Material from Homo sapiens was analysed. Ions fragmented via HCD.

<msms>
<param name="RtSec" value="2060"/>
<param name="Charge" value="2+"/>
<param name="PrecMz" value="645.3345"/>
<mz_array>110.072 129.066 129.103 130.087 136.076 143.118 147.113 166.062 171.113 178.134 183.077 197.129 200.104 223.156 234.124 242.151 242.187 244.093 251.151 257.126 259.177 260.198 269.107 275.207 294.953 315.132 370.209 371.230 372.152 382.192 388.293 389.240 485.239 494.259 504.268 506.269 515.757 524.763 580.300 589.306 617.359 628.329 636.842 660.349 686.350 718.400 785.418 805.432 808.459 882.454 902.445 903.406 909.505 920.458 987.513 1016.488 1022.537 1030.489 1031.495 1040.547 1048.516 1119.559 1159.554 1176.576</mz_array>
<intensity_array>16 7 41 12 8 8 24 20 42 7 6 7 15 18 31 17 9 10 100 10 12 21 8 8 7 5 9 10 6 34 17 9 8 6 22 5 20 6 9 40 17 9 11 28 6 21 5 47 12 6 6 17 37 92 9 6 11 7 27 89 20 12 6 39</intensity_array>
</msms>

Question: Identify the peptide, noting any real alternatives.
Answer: LGAQDSTLDEIK
Match probability: 0.99
Next best: none

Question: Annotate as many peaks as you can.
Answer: 129.07 [internal GA] | 129.10 [y1-H2O] | 130.09 [y1-NH3] | 143.12 [a2] | 147.11 [y1] | 171.11 [b2] | 200.10 [internal AQ] | 242.15 [b3] | 242.19 [y2-H2O] | 244.09 [internal QD] | 257.13 [internal GAQ] | 260.20 [y2] | 315.13 [internal AQD] | 370.21 [b4] | 371.23 [y3-H2O] | 372.15 [internal GAQD] | 389.24 [y3] | 485.24 [b5] | 504.27 [y4] | 515.76 [y9-H2O^2] | 524.76 [y9^2] | 718.40 [y6] | 805.43 [y7] | 902.45 [y8-H2O] | 920.46 [y8] | 1031.50 [y9-NH3] | 1048.52 [y9] | 1119.56 [y10] | 1159.55 [y11-NH3] | 1176.58 [y11]
Likely interfering peptide: LHMTGTFDLKK/2 at m/z 645.85, with 251.15 [b2] | 275.21 [y2] | 382.19 [b3] | 388.29 [y3] | 808.46 [y7] | 903.41 [b8] | 909.51 [y8] | 1016.49 [b9] | 1040.55 [y9]